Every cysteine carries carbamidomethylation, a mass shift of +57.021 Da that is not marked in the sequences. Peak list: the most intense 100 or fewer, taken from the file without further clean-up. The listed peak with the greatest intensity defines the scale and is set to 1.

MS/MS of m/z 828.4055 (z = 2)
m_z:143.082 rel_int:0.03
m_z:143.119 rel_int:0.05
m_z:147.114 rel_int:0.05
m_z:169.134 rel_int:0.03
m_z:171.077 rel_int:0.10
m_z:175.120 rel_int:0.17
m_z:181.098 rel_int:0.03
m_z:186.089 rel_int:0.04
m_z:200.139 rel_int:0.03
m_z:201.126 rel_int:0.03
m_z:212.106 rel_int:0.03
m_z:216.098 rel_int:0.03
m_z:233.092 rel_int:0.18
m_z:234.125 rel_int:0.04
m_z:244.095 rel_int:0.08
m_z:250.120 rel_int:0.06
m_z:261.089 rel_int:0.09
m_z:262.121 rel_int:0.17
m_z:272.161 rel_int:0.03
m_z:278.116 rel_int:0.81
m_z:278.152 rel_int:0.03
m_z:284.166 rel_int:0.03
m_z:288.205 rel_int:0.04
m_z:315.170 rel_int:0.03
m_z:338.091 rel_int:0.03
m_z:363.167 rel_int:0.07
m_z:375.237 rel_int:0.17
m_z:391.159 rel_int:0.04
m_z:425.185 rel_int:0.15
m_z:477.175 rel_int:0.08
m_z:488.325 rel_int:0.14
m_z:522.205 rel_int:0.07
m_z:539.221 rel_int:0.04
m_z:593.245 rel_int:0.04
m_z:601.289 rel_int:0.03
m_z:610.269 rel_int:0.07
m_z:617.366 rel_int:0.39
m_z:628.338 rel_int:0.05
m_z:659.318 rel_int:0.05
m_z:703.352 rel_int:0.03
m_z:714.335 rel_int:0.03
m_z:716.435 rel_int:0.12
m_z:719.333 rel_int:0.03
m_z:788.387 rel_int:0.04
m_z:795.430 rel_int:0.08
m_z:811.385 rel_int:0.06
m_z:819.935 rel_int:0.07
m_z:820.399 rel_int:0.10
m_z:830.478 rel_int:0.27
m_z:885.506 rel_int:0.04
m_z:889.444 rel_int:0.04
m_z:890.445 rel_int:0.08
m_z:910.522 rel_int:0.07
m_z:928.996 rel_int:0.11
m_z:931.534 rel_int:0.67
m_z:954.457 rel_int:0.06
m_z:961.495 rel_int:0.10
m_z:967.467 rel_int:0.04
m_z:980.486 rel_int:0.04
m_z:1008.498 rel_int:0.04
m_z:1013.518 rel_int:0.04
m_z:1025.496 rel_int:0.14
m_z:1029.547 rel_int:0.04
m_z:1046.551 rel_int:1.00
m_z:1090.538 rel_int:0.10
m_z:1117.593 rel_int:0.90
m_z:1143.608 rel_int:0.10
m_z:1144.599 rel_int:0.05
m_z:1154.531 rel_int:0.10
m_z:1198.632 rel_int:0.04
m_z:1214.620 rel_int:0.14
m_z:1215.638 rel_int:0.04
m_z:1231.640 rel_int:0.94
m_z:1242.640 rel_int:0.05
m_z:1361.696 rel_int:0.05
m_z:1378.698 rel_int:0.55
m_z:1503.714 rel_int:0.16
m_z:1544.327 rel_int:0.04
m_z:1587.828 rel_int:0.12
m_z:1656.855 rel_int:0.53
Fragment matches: 175.120 = y1 +R | 288.205 = y2 +L | 375.237 = y3 +S | 488.325 = y4 +L | 617.366 = y5 +E | 716.435 = y6 +V | 830.478 = y7 +N | 931.534 = y8 +T | 1046.551 = y9 +D | 1117.593 = y10 +A | 1231.640 = y11 +N | 1378.698 = y12 +F | 278.116 = b2 +YN | 425.185 = b3 +F | 610.269 = b5 +NA | 1214.620 = y11-17 | 261.089 = b2-17 | 522.205 = b4-17 | 593.245 = b5-17 | 250.120 = a2 | 186.089 = NA internal | 201.126 = LS internal | 216.098 = TN internal | 234.125 = NF-28 internal | 262.121 = NF internal | 315.170 = TNV internal
Best hit: YNFNADTNVELSLR
Match confidence: high, 99%
Other contenders: none
PTMs: none
Theoretical neutral mass: 1654.7951 Da
Backbone bonds with an ion: 12 of 13
Protein match: Sorbin and SH3 domain-containing protein 2 (SORBS2, O94875)
Protein's organism: Homo sapiens
Order not shown by the fragments: Y1-N2

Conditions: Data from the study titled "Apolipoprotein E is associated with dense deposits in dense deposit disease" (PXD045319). Organism(s): Homo sapiens. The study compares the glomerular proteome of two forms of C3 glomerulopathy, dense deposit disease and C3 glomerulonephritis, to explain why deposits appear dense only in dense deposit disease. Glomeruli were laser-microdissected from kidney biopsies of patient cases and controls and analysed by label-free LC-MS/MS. Conditions of this sample: material: laser-microdissected glomeruli (FFPE kidney biopsy); clinical group: C3 glomerulonephritis. Proteins were digested with trypsin.